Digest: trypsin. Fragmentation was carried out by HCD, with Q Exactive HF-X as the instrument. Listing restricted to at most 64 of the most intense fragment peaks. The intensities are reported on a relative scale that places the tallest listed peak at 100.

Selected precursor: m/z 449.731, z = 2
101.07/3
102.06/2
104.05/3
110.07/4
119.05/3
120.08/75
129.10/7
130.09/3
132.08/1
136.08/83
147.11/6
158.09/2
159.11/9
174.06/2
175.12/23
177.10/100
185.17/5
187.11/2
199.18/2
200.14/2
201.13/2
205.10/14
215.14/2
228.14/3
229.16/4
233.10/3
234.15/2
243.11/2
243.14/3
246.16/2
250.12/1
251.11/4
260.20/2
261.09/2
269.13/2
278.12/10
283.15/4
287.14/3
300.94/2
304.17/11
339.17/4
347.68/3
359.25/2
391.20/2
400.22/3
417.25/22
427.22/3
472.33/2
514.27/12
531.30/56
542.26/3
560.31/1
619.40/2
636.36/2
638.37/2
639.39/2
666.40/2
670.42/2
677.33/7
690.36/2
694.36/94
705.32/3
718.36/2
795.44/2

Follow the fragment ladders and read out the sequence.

The precursor sits at m/z 449.731 with charge 2+, so the neutral mass is 897.447 Da.

From a start of water plus a proton (19.018), the y ions read from the C-terminal end:
y1 175.12: +156.10 = R
y2 304.17: +129.05 = E
y3 417.25: +113.08 = L/I
y4 531.30: +114.05 = N
y5 694.36: +163.06 = Y
The gap from the last y ion to the whole peptide (MH+) is 204.09, which corresponds to possibly F + G (order not shown)

What the steps support is [gap 204.09]YNLER; they leave the rest open. L stands for leucine or isoleucine, which have the same mass.

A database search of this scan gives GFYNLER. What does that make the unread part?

GF weighs 204.090, for the gap of 204.09.
The whole peptide comes to 897.434 Da, against 897.447 measured.

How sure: 0.99
Labelled peaks: E immonium at 102.06, F immonium at 120.08, Y immonium at 136.08, y1-17 at 158.09, y1 at 175.12, a2 at 177.10, int NL-28 at 200.14, b2 at 205.10, int LE-28 at 215.14, int NL at 228.14, int LE at 243.14, int YN-28 at 250.12, int YN at 278.12, y2-17 at 287.14, y2 at 304.17, y5-17^2+ at 339.17, y5^2+ at 347.68, int YNL at 391.20, y3-17 at 400.22, y3 at 417.25, y4-17 at 514.27, y4 at 531.30, y5-17 at 677.33, y5 at 694.36